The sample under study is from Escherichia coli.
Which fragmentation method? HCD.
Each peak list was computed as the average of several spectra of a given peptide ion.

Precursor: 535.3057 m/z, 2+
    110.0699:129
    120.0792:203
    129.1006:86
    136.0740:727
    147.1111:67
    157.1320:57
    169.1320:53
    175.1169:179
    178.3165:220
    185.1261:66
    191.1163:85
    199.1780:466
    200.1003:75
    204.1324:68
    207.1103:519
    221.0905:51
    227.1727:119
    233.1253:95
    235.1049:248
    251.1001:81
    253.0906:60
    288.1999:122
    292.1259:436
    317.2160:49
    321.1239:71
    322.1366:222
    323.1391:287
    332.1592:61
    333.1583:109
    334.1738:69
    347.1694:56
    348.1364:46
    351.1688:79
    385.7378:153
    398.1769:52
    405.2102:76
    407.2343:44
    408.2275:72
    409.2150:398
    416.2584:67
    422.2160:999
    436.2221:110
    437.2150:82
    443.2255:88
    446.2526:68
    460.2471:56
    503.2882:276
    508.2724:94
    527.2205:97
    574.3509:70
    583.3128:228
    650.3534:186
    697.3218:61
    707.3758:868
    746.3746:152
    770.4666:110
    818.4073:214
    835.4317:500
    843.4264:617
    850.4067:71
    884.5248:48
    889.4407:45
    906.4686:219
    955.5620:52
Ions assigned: 147.1111 = y1, 204.1324 = y2, 317.2160 = y3, 446.2526 = y4, 583.3128 = y5, 746.3746 = y6, 843.4264 = y7, 422.2160 = y7++, 227.1727 = b2, 129.1006 = y1-H2O, 199.1780 = a2, 398.1769 = internal PYH, 437.2150 = internal HELG, 527.2205 = internal PYHE, 697.3218 = internal PYHELG, 110.0699 = immonium H, 136.0740 = immonium Y
First choice: LLPYHELGK
Conf.: 99%
Alternatives: none
Chemical formula: C51H80N12O13 | Intensity explained: 36% | Bonds covered: 7 of 8 | Organism: Escherichia coli | Stretches of unproven order: none